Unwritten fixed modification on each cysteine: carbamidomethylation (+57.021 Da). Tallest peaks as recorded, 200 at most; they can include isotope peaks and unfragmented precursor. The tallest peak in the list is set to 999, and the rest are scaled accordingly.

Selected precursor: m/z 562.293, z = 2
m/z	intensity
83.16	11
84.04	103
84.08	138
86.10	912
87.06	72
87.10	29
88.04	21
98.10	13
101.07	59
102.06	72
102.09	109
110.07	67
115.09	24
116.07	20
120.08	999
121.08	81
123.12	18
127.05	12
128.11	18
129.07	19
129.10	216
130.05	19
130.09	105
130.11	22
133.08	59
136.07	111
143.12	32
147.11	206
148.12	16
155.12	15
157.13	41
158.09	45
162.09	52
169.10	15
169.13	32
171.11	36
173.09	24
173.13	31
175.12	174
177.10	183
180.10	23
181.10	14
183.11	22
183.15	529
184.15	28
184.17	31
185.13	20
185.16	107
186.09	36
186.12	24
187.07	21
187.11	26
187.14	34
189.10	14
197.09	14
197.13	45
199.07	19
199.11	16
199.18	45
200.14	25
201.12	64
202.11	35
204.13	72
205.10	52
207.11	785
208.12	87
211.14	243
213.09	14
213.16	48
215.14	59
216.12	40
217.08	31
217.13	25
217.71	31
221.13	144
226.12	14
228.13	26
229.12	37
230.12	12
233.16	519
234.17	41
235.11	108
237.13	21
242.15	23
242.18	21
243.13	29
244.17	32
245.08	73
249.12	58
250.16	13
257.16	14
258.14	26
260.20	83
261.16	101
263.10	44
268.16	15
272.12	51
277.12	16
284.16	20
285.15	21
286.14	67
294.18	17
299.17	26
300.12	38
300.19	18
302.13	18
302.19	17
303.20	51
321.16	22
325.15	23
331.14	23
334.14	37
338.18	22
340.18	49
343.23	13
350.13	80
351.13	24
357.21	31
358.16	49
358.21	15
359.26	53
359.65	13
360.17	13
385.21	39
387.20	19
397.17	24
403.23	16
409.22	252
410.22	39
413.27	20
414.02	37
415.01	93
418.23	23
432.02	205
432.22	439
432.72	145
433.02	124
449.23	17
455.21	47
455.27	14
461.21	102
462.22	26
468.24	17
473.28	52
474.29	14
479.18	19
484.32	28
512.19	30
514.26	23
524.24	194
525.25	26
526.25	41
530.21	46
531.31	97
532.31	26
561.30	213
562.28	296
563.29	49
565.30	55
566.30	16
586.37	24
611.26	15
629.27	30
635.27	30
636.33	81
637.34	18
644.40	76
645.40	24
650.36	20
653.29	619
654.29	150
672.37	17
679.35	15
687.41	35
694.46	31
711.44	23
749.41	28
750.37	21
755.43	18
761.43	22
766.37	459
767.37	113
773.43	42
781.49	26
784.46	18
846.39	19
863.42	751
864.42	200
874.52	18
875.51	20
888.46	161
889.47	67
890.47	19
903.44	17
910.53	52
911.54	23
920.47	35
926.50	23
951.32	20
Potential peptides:
1. LFPLEDAYR 99%
PTMs: none; Elemental formula: C53H78N12O15; Intensity explained: 51%; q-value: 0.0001; From protein: EH domain-containing protein 1 (ehd1b, Q66HW2); Residues: 32-40
Fragment ions: 120.08 is F immonium | 86.10 is L/I immonium | 863.42 is y7 | 653.29 is y5 | 183.15 is int PL-CO | 233.16 is a2 | 766.37 is y6 | 432.22 is y7 2+ | 409.22 is y3 | 211.14 is int PL | 864.42 is y7 isotope | 524.24 is y4 | 175.12 is y1 | 654.29 is y5 isotope | 432.72 is y7 2+ isotope | 767.37 is y6 isotope | 136.07 is Y immonium | 84.04 is E-H2O immonium | 261.16 is b2 | 121.08 is F immonium isotope | 245.08 is int ED | 102.06 is E immonium | 215.14 is int LE-CO | 358.16 is int LED | 340.18 is int PLE | 455.21 is int PLED | 158.09 is y1-NH3 | 526.25 is int PLEDA | 234.17 is a2 isotope | 410.22 is y3 isotope | 217.08 is int ED-CO | 635.27 is y5-H2O | 243.13 is int LE | 87.10 is L/I immonium isotope | 184.15 is int PL-CO isotope | 525.25 is y4 isotope | 321.16 is y2-NH3 | 338.18 is y2 | 88.04 is D immonium | 187.07 is int DA | 846.39 is y7-NH3
Probably co-isolated: SFDELGDVIK (2+), giving 147.11 is y1 | 235.11 is b2 | 260.20 is y2 | 350.13 is b3 | 359.26 is y3 | 474.29 is y4 | 479.18 is b4 | 531.31 is y5 | 644.40 is y6 | 773.43 is y7 | 888.46 is y8

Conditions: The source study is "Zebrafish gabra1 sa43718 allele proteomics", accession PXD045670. Organism of origin: Danio rerio. Recorded for this sample: material: whole brain homogenate. Digestion: trypsin. Analysis was carried out on Q Exactive.